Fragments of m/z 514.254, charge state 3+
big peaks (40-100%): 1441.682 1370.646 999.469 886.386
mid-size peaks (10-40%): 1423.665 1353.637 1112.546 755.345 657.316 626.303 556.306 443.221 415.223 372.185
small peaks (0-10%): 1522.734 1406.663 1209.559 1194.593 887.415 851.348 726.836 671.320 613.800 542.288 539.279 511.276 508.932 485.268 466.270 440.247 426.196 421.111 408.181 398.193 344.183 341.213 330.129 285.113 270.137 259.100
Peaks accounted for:
| m/z | ion |
|---|---|
| 466.27 | y3 |
| 626.30 | y4 |
| 755.35 | y5 |
| 886.39 | y6 |
| 999.47 | y7 |
| 1112.55 | y8 |
| 613.80 | y9++ |
| 657.32 | y10++ |
| 1370.65 | y11 |
| 1441.68 | y12 |
| 542.29 | b6 |
| 1209.56 | y9-NH3 |
| 1423.67 | y12-H2O |
| 259.10 | GSN internal |
| 341.21 | NLL internal |
| 372.19 | GSNL internal |
Assignment: VAGSNLLMEC[Carbamidomethyl]YKR
Reliability: near certain, 99%
Modified residues: carbamidomethylation on C10; Intensity explained: 76%; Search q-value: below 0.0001; Neutral mass: 1539.740 Da

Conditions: Digestion protease: trypsin.